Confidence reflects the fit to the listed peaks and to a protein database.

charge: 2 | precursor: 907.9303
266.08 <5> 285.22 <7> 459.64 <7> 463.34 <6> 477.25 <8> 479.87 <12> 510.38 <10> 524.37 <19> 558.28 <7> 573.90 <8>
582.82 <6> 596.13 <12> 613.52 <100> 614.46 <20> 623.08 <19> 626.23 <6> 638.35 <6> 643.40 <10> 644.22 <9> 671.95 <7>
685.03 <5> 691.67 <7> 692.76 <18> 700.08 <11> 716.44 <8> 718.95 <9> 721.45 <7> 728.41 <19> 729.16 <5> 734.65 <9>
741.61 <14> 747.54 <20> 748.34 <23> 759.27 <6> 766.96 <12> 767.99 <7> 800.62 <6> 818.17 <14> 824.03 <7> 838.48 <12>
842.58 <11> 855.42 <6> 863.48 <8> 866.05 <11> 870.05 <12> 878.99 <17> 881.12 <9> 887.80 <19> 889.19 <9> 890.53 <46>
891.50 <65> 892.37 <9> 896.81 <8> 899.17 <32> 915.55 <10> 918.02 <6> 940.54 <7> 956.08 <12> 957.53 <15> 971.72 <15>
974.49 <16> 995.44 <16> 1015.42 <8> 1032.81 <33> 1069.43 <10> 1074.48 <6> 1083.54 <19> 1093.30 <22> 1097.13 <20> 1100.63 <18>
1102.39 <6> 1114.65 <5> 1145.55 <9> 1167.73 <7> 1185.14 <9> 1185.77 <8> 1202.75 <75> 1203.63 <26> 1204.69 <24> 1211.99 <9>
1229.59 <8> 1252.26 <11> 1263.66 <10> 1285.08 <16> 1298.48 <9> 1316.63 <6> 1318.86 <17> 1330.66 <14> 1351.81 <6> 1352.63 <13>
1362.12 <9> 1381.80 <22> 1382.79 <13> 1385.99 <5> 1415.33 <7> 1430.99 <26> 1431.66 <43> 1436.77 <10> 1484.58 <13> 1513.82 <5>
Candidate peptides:
1. VATLNSEEENDPPTYK(+8) (prob. 99%)
PTMs: a heavy SILAC label on K16 | Molecular formula: C71[13C]6H119N17[15N]2O31 | Monoisotopic mass: 1813.8461 Da | Explained intensity: 27% | Bond coverage: 8 of 15 | Protein match: Vigilin (Hdlbp, Q8VDJ3) | Position in protein: 26-41 | Neutral mass: 1813.846 Da | Residues the ladder does not order: V1-L4, P12-K16
Annotated peaks: 613.52 y5, 1202.75 b11, 899.17 precursor-H2O++, 1203.63 b11 isotope, 1430.99 y12, 614.46 y5 isotope, 728.41 y6, 1083.54 y9-NH3, 1100.63 y9, 971.72 y8, 842.58 y7, 1229.59 y10, 1185.77 b11-NH3, 1316.63 y11

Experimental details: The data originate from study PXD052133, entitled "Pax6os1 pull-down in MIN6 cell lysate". Organism of origin: Mus musculus. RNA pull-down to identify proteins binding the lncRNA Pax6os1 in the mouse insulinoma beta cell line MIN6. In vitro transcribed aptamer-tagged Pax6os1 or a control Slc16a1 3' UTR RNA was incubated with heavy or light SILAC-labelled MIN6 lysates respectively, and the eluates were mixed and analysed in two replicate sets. Experimental condition: strain: MIN6; material: cell lysate; treatment: RNA pull-down; bait: Pax6os1 (heavy) mixed with Slc16a1 3' UTR control (light). Peptides were generated by digestion with trypsin. Instrument: Orbitrap Fusion, CID. Fragment tolerance: 0.5 m/z.